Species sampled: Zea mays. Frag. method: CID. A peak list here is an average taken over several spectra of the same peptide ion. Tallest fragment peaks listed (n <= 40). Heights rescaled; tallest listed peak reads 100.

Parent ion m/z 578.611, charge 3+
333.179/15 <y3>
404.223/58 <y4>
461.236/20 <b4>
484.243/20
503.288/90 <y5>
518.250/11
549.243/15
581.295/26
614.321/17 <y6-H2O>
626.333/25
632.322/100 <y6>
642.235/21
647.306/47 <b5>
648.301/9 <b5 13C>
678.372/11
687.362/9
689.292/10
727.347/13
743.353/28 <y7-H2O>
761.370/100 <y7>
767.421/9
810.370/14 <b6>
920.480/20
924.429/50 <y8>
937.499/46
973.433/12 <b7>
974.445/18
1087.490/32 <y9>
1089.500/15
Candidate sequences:
1) VDFVWYYEEVATGR (99%)
PTMs: none | Elemental formula: C82H112N18O24 | Share of listed intensity explained: 69% | Bond coverage: 8 of 13 | Residues whose order the peaks leave open: V1-V4, T12-R14